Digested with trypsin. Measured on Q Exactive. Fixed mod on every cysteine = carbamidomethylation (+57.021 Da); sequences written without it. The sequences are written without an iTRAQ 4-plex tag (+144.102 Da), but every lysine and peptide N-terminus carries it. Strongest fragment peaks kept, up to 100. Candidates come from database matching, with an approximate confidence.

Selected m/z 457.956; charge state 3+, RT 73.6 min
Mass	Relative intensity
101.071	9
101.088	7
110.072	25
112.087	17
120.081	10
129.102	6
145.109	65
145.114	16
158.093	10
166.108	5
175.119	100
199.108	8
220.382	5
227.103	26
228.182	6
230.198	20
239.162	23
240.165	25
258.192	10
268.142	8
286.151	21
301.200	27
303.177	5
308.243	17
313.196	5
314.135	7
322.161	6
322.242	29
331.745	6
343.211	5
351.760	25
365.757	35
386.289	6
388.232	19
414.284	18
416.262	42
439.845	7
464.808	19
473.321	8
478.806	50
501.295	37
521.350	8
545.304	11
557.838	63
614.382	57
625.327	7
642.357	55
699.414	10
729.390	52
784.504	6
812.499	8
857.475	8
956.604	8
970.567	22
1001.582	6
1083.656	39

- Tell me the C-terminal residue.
  That is arginine (R).

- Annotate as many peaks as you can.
  y1 175.119
y2 303.177
y3 416.262
y4 545.304
y5 642.357
y6 729.390
y7 1001.582
y7++ 501.295
y8++ 557.838
b1 258.192
b3++ 322.242
b4++ 365.757
b5++ 414.284
b6 956.604
b6++ 478.806
y1-NH3 158.093
y2-NH3 286.151
y5-NH3 625.327
a1 230.198
int. PE-CO 199.108
int. PE 227.103
int. SPE 314.135
int. LK 386.289
int. LKS 473.321
immonium Q 101.071
immonium R-NH3 112.087
intact tag 145.109

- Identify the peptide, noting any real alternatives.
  {"ILKSPEIQR": "99%"}